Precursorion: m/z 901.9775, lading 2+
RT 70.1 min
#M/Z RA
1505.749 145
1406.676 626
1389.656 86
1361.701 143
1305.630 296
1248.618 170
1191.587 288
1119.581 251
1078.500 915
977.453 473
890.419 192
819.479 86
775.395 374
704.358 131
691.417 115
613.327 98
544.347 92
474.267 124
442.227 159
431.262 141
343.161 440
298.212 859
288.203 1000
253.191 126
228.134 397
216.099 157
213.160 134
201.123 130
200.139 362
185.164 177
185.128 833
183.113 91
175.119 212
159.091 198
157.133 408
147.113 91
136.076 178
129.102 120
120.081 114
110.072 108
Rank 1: AILVTNLTSDATEADLR
Posterior probability: 99%
Alternatives: nothing close
Mods: none; Elemental formula: C76H131N21O29; Mass error: -0.9 ppm; Intensity explained: 76%; Bonds covered: 13 of 16; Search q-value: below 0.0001; Protein match: DNA-binding protein modulo (mod, P13469); Protein's organism: Drosophila melanogaster; Precursor neutral mass: 1801.940 Da
Peak labels: 175.12 y1 | 288.20 y2 | 474.27 y4 | 704.36 y6 | 775.40 y7 | 890.42 y8 | 977.45 y9 | 1078.50 y10 | 1191.59 y11 | 1305.63 y12 | 1406.68 y13 | 1505.75 y14 | 185.13 b2 | 298.21 b3 | 1389.66 y13-17 | 157.13 a2 | 183.11 VT-18 internal | 185.16 LV-28 internal | 200.14 NL-28 internal | 201.12 VT internal | 213.16 LV internal | 216.10 TN internal | 228.13 NL internal

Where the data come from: Sampled organism(s): Drosophila melanogaster. Proteolytic enzyme: trypsin. Spectra from Q Exactive, fragmentation method HCD.